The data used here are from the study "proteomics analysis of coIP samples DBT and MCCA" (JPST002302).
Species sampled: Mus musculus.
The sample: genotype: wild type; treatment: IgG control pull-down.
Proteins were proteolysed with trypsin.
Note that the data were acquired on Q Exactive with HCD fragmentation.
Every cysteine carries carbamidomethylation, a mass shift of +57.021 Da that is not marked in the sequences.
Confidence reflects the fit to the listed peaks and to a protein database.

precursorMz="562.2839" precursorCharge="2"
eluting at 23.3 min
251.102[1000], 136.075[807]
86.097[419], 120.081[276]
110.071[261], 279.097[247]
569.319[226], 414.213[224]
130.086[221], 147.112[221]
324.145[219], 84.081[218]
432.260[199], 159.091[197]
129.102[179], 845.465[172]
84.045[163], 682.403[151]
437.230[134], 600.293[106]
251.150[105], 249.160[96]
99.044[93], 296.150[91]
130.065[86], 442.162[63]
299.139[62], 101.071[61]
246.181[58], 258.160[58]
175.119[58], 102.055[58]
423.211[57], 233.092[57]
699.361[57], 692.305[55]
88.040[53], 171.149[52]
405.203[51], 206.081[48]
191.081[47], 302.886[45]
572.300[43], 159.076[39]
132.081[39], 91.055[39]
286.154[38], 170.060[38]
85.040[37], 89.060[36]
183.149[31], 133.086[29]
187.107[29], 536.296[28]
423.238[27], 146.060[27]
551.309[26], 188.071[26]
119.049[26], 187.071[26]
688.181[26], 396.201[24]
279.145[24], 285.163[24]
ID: DYYLHWVK
Reliability: likely, 80%
Other possibilities: DYYIHWVK - long shot, 20%
These differ only by I and L, which have the same mass.
Peak assignments for the first candidate: imm(K-NH3) = 84.081, imm(L/I) = 86.097, a1 = 88.040, imm(H) = 110.071, y1-H2O = 129.102, y1-NH3 = 130.086, imm(Y) = 136.075, y1 = 147.112, imm(W) = 159.091, y2 = 246.181, a2 = 251.102, int(LH) = 251.150, int(WV-CO) = 258.160, b2 = 279.097, y4(2+) = 285.163, int(WV) = 286.154, int(HW-CO) = 296.150, int(HW) = 324.145, int(YLH) = 414.213, int(HWV) = 423.211, y6(2+) = 423.238, y3 = 432.260, int(LHW) = 437.230, b3 = 442.162, int(LHWV) = 536.296, y4-H2O = 551.309, y4 = 569.319, int(YLHW) = 600.293, y5 = 682.403, b5 = 692.305, y6 = 845.465